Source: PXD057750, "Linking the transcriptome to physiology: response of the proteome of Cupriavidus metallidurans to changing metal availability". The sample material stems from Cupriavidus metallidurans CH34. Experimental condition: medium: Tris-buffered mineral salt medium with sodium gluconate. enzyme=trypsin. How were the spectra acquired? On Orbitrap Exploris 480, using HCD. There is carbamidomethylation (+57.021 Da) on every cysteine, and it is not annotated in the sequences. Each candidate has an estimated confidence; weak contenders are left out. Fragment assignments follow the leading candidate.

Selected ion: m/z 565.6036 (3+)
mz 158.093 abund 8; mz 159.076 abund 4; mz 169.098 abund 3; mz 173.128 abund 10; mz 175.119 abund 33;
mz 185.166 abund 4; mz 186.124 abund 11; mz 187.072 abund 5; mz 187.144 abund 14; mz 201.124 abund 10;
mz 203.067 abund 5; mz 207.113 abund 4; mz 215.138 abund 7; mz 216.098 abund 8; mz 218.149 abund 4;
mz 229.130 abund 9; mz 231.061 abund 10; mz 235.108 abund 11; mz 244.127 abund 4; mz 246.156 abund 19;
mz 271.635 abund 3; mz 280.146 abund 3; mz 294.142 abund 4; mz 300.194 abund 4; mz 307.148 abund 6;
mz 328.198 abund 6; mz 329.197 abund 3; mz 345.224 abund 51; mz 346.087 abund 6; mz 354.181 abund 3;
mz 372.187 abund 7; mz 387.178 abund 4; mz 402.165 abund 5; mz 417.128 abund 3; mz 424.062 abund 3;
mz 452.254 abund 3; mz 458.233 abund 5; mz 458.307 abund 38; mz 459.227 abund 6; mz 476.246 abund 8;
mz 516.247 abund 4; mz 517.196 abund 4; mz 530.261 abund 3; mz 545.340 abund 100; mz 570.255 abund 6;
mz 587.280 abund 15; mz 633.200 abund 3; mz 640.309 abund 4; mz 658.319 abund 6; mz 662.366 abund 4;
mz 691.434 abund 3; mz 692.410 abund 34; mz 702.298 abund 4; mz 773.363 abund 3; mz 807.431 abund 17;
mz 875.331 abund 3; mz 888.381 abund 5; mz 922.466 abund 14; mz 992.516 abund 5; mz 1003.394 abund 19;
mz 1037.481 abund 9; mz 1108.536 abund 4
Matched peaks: 175.12: y1 +R, 246.16: y2 +A, 345.22: y3 +V, 458.31: y4 +I, 545.34: y5 +S, 692.41: y6 +F, 807.43: y7 +D, 922.47: y8 +D, 1037.48: y9 +D, 1108.54: y10 +A, 372.19: b4, 459.23: b5 +S, 587.28: b6 +Q, 294.14: b6 2+, 658.32: b7 +A, 387.18: b8 2+ +D, 888.38: b9 +D, 1003.39: b10 +D, 158.09: y1-NH3, 229.13: y2-NH3, 328.20: y3-NH3, 354.18: b4-H2O, 570.26: b6-NH3, 640.31: b7-H2O, 159.08: int AD-CO, 173.13: int SI-CO, 186.12: int GK, 187.07: int AD, 201.12: int SI, 203.07: int DS, 207.11: int FS-CO, 216.10: int SQ, 231.06: int DD, 235.11: int FS, 244.13: int KD, 300.19: int SIV, 346.09: int DDD, 402.17: int DSQA, 417.13: int ADDD
Shortlist:
#1 AGKDSQADDDFSIVAR 99%
PTMs: none | Monoisotopic mass: 1693.7907 Da | Bond coverage: 12 of 15 | Organism: Cupriavidus metallidurans | Stretches of unproven order: A1-D4